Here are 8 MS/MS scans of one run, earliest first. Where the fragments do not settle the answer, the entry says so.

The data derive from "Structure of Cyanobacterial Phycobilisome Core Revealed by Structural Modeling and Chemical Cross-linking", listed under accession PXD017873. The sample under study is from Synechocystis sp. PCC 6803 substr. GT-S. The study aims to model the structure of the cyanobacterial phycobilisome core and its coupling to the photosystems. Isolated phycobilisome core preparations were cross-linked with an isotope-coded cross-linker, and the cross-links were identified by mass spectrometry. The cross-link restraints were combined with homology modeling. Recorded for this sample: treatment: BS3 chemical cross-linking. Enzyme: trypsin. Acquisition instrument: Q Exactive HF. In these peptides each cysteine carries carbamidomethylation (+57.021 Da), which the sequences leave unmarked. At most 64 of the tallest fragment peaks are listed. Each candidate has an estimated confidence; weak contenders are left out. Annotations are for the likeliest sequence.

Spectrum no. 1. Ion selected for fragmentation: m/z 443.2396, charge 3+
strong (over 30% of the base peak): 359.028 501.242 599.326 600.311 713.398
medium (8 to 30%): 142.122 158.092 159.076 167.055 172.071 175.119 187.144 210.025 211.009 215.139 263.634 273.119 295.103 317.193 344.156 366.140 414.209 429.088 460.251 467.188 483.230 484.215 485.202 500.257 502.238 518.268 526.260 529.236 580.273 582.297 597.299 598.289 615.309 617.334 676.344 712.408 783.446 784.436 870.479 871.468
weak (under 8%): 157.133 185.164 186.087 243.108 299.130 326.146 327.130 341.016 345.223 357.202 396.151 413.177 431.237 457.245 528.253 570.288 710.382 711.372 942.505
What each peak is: no ion series assigned
Sequence: not identified

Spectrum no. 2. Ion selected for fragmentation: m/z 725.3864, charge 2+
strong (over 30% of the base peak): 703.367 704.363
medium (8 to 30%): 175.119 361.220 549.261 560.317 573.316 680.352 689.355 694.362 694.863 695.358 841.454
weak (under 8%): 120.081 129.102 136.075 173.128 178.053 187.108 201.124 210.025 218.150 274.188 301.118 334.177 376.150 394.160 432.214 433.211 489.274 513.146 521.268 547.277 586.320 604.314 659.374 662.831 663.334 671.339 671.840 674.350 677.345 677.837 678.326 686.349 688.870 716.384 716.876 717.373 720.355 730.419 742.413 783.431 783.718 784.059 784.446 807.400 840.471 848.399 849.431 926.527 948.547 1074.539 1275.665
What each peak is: 175.119: y1+, 274.188: y2+, 361.220: y3+, 489.274: y4+, 560.317: y5+, 730.419: y7+, 201.124: b2+, 720.355: b7+, 1275.665: b13+, 173.128: a2+, 716.384: precursor-H2O++, 716.876: precursor-NH3++
Sequence: SLGTPIEAVAQSVR + a sodium ion in place of a proton (+21.982 Da) (site open)
Match probability: 0.90

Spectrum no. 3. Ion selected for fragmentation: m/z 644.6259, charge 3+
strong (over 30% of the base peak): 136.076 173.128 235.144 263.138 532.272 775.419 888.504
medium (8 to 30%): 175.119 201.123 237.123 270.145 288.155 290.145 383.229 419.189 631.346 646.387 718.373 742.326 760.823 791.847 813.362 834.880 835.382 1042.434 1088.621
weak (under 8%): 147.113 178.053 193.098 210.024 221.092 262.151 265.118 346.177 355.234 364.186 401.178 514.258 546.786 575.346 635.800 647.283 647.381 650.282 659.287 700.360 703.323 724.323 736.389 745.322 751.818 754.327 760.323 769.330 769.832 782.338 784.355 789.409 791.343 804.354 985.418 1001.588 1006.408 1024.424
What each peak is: 175.119: y1+, 290.145: y2+, 419.189: y3+, 532.272: y4+, 631.346: y5+, 718.373: y6+, 789.409: y7+, 985.418: y9+, 263.138: b2+, 364.186: b3+, 401.178: y3-H2O+, 514.258: y4-H2O+, 700.360: y6-H2O+, 659.287: y12-NH3++, 346.177: b3-H2O+, 235.144: a2+, 173.128: VT-CO internal, 201.123: VT internal, 237.123: TY-CO internal, 265.118: TY internal, 136.076: immonium Y
Sequence: YVTYATFTGDASVLEDR with an aluminium ion in place of three protons (+23.958 Da) (unlocalised)
Match probability: 0.90

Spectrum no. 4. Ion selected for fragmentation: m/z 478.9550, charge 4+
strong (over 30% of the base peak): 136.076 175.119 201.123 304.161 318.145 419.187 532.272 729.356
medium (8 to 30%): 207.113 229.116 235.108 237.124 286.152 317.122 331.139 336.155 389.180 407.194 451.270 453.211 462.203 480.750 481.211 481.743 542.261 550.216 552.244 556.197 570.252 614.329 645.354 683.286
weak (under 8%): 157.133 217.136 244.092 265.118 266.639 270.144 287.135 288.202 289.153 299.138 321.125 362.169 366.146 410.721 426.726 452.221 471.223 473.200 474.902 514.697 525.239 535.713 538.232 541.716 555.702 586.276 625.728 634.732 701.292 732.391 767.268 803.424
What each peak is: 175.119: y1+, 304.161: y2+, 419.187: y3+, 532.272: y4+, 266.639: y4++, 645.354: y5+, 732.391: y6+, 803.424: y7+, 514.697: y9++, 550.216: y10++, 235.108: b2+, 336.155: b3+, 570.252: b5+, 701.292: b6+, 286.152: y2-H2O+, 287.135: y2-NH3+, 318.145: b3-H2O+, 481.211: b4-H2O+, 552.244: b5-H2O+, 683.286: b6-H2O+, 207.113: a2+, 542.261: a5+, 201.123: SI internal, 229.116: LD internal, 237.124: TY-CO internal, 265.118: TY internal, 366.146: YAM internal, 407.194: ATYA internal, 136.076: immonium Y
Sequence: YATYAMLAGDASILDER, carrying an iron(III) ion in place of three protons (+52.911 Da) at an undetermined site
Match probability: 0.90

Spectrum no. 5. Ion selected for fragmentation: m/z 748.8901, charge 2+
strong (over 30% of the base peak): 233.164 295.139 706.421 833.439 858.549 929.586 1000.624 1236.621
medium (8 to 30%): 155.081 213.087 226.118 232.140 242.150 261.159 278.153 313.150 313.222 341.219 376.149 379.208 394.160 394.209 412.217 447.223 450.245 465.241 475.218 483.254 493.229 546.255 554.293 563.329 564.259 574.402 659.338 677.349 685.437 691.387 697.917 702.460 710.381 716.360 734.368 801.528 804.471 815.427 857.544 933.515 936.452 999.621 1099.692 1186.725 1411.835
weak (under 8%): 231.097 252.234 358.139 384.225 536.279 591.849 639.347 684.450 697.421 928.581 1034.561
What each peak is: 232.140: y2+, 379.208: y3+, 450.245: y4+, 563.329: y5+, 691.387: y6+, 804.471: y7+, 933.515: y8+, 1034.561: y9+, 1236.621: y11+, 261.159: b2+, 546.255: b5-H2O+, 233.164: a2+
Sequence: FLS[+27.9949]STELQIAFGR
Match probability: 0.45
Not ruled out: FLSS[+27.9949]TELQIAFGR [0.45]

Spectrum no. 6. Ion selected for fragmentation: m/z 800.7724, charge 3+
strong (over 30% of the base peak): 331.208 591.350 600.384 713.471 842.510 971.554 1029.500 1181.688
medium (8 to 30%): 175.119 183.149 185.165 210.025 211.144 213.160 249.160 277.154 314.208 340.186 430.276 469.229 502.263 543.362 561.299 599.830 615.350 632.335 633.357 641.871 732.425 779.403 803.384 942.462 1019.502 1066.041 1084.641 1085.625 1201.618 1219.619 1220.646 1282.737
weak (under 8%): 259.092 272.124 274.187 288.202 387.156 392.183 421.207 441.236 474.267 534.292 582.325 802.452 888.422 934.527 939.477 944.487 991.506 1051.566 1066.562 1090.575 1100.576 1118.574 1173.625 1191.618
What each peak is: 175.119: y1+, 274.187: y2+, 331.208: y3+, 430.276: y4+, 543.362: y5+, 600.384: y6+, 713.471: y7+, 842.510: y8+, 971.554: y9+, 1084.641: y10+, 1181.688: y11+, 591.350: y11++, 1282.737: y12+, 641.871: y12++, 213.160: b2+, 314.208: b3+, 534.292: b5+, 633.357: b6+, 732.425: b7+, 1019.502: b10+, 1118.574: b11+, 1219.619: b12+, 615.350: b6-H2O+, 1201.618: b12-H2O+, 185.165: a2+, 991.506: a10+, 1090.575: a11+, 1191.618: a12+, 183.149: PI-CO internal, 211.144: PI internal, 259.092: EE internal, 272.124: VS[+27.9949]G internal, 340.186: PIE internal, 421.207: VTYG internal, 441.236: TPIE internal, 469.229: PIEE internal
Sequence: LVTYGVVS[+27.9949]GDVTPIEEIGLVGVR
Match probability: 0.85
Not ruled out: other [0.15]

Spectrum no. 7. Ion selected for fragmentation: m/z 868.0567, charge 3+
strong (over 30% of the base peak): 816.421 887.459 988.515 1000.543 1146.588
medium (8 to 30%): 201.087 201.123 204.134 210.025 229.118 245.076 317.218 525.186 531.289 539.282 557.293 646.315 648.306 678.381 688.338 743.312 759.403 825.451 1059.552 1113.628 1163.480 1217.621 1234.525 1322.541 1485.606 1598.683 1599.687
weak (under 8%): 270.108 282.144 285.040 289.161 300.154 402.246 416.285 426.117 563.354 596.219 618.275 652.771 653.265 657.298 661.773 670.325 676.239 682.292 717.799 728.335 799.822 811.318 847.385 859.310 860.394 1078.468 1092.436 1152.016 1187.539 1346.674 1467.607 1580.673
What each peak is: 204.134: y2+, 317.218: y3+, 416.285: y4+, 563.354: y5+, 678.381: y6+, 825.451: y7+, 988.515: y8+, 1059.552: y9+, 1146.588: y10+, 1217.621: y11+, 1152.016: y22++, 1187.539: y23++, 229.118: b2+, 300.154: b3+, 557.293: b6+, 688.338: b7+, 1092.436: b11+, 1163.480: b12+, 1234.525: b13+, 282.144: b3-H2O+, 539.282: b6-H2O+, 670.325: b7-H2O+, 201.123: a2+
Sequence: EVASGLMSSDDAAEASAYFDFVIGK with a sodium ion in place of a proton (+21.982 Da) (unlocalised)
Match probability: 0.90

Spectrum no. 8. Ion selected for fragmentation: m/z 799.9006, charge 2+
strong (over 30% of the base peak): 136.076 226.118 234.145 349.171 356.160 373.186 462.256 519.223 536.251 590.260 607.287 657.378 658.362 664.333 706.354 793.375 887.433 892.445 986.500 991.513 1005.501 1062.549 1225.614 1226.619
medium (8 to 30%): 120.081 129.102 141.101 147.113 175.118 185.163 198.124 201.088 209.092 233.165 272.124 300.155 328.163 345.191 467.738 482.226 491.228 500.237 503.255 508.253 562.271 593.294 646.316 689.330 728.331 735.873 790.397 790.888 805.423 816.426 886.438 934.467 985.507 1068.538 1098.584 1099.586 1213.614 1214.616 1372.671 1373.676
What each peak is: 175.118: y1+, 658.362: y6+, 887.433: y8+, 986.500: y9+, 1099.586: y10+, 1214.616: y11+, 664.333: y12++, 201.088: b2+, 272.124: b3+, 500.237: b5+, 482.226: b5-H2O+, 790.888: precursor-H2O++
Sequence: EAALDIVNDPN[+0.9840]GITR
Match probability: 0.65
Not ruled out: EAALDIVN[+0.9840]DPNGITR [0.15]; other [0.20]